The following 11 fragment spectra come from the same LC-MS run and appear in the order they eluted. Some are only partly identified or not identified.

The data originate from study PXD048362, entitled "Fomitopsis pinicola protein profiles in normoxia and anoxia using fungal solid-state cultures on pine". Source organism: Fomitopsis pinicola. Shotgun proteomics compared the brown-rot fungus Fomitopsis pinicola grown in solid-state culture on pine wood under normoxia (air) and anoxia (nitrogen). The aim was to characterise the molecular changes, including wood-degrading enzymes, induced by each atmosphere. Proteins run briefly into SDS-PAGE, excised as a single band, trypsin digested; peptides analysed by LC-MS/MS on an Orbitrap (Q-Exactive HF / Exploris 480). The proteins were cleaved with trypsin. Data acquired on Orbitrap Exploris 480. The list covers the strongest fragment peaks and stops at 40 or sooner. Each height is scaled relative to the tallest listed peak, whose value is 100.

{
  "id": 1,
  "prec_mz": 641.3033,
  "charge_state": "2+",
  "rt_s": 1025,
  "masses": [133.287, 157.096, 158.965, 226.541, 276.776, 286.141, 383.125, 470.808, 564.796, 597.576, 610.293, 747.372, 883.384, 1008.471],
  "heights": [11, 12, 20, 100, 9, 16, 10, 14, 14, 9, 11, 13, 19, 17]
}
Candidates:
1) VGELTGDSQM[Oxidation]TK, probability 90%
Source protein: RNA helicase (FOMPIDRAFT_1045103, S8EL22)
Interpreted peaks:
610.293 y5
883.384 y8
157.096 b2
286.141 b3

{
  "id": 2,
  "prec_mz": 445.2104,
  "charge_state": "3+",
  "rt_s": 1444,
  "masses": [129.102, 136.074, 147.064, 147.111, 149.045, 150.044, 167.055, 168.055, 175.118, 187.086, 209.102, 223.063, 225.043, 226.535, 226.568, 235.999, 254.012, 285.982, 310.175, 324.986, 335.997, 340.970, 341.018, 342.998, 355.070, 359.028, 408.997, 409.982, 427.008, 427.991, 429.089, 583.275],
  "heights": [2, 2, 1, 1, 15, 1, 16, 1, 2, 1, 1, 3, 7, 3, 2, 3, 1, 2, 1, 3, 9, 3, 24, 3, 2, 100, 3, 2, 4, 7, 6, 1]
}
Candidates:
1) AWAHDAVSGEYK, probability 90%
Source protein: Pre-mRNA-processing factor 19 (FOMPIDRAFT_1157582, S8EJI4)
Interpreted peaks:
147.111 y1
310.175 y2
583.275 y5
129.102 y1-H2O
136.074 Y immonium

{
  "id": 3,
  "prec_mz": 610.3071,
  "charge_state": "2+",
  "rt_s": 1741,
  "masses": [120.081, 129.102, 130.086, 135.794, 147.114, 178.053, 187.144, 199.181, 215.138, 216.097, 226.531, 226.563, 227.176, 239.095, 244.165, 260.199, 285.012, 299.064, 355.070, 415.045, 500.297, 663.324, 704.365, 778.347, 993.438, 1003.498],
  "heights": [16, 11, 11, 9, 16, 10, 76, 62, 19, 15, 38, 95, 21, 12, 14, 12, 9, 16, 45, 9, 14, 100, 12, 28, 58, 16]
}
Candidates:
1) LLSQDPNNYR, probability 90%
Interpreted peaks:
663.324 y5
778.347 y6
993.438 y8
227.176 b2
199.181 a2

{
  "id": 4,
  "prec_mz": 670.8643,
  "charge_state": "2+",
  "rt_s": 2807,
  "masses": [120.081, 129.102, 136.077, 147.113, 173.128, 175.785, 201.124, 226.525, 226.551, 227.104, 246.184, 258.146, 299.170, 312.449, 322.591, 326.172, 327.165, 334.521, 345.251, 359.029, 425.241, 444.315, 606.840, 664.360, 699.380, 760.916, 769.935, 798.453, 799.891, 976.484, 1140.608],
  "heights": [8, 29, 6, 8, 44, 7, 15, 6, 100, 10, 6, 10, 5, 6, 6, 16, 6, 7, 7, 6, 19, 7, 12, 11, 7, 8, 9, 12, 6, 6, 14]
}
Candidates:
1) SLGADVVFNYKK, probability 90%
Source protein: NAD-binding protein (FOMPIDRAFT_118521, S8E0G7)
Interpreted peaks:
147.113 y1
699.380 y5
798.453 y6
1140.608 y10
201.124 b2
258.146 b3
129.102 y1-H2O
173.128 a2
120.081 F immonium
136.077 Y immonium

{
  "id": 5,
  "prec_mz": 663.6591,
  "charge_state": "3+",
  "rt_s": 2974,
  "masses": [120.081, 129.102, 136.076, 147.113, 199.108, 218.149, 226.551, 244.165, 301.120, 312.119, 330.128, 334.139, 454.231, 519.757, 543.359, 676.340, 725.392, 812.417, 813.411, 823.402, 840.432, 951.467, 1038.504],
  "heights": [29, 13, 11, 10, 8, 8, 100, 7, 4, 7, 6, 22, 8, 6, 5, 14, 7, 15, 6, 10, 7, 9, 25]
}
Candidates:
1) TKAM[Oxidation]IDFQPESTGLGSYK, probability 90%
Source protein: Transketolase (FOMPIDRAFT_1056926, S8EL82)
Interpreted peaks:
147.113 y1
199.108 y3++
454.231 y4
725.392 y7
812.417 y8
1038.504 y10
519.757 y10++
676.340 b6
823.402 b7
951.467 b8
129.102 y1-H2O
120.081 F immonium
136.076 Y immonium

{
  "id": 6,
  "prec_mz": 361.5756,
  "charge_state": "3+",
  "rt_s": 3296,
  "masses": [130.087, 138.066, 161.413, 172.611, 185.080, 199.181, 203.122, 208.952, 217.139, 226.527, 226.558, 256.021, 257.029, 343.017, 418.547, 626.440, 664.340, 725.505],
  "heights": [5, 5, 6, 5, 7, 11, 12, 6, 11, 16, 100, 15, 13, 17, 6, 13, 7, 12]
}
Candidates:
1) LLMVLRPLK, probability 90%
Interpreted peaks:
626.440 y5
725.505 y6
130.087 y1-NH3
199.181 a2

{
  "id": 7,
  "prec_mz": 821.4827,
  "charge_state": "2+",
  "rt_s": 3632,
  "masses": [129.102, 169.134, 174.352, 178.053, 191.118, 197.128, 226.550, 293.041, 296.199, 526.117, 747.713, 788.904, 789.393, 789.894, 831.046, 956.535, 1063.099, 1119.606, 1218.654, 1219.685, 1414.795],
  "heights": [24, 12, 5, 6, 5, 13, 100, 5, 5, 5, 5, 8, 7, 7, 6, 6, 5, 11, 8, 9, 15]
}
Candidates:
1) VKPVVYTEVLPLER, probability 90%
Source protein: NAD-binding protein (FOMPIDRAFT_159638, S8FUZ9)
Interpreted peaks:
956.535 y8
1119.606 y9
1218.654 y10
1414.795 y12

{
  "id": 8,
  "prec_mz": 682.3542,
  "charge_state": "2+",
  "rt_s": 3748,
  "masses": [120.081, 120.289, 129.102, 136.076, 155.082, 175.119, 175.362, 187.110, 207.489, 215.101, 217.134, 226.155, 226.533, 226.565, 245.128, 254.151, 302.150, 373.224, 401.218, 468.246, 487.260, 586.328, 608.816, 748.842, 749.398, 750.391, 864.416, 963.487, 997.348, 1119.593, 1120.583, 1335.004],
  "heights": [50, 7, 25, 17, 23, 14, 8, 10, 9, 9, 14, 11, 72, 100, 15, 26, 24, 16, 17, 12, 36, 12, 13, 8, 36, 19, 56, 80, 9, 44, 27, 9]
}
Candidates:
1) FPGVVDYVPAGSR, probability 99%
Source protein: Transcription factor (FOMPIDRAFT_1038218, S8DUM3)
Interpreted peaks:
175.119 y1
487.260 y5
586.328 y6
749.398 y7
864.416 y8
963.487 y9
1119.593 y11
608.816 y12++
245.128 b2
302.150 b3
401.218 b4
217.134 a2
373.224 a4
155.082 int. PG
215.101 int. VD
254.151 int. PGV
468.246 int. PGVVD
120.081 F immonium
136.076 Y immonium

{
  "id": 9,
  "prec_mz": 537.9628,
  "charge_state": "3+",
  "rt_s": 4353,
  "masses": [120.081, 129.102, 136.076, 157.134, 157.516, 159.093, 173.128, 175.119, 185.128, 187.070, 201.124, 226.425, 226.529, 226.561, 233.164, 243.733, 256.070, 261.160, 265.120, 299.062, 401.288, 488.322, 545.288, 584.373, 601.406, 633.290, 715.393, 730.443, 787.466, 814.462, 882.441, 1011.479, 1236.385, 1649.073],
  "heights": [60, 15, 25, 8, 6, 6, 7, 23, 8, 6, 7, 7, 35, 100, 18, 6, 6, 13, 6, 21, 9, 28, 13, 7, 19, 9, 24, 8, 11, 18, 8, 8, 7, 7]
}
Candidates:
1) LTKGDYFGELSLLR, probability 90%
Interpreted peaks:
175.119 y1
401.288 y3
488.322 y4
601.406 y5
730.443 y6
787.466 y7
882.441 b8
1011.479 b9
584.373 y5-NH3
120.081 F immonium
136.076 Y immonium

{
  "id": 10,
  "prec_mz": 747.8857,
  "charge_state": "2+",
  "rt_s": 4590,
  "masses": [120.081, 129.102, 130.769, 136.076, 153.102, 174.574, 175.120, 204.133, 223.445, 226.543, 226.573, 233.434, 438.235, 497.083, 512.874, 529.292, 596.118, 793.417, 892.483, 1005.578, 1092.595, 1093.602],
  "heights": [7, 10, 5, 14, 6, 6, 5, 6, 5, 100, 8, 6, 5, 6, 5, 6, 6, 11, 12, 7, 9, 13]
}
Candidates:
1) SSPMSLVLQNSFGK, probability 90%
Source protein: Calnexin (FOMPIDRAFT_1040529, S8FQB4)
Interpreted peaks:
204.133 y2
438.235 y4
793.417 y7
892.483 y8
1005.578 y9
1092.595 y10
129.102 y1-H2O
120.081 F immonium

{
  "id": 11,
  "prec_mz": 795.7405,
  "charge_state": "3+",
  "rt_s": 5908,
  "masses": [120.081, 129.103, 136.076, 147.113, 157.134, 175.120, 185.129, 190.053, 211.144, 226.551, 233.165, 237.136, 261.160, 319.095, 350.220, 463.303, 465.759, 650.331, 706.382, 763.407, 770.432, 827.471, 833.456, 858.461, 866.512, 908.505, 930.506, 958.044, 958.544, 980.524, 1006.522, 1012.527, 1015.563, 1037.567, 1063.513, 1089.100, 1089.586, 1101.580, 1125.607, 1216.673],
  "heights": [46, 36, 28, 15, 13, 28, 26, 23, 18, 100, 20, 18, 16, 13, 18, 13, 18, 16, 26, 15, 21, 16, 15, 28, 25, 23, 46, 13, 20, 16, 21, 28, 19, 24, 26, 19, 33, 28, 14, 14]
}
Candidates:
1) HLGLDNLADNIASATFDVINSGK, probability 60%
Interpreted peaks:
147.113 y1
980.524 y9
650.331 b6
763.407 b7
1063.513 b10
129.103 y1-H2O
120.081 F immonium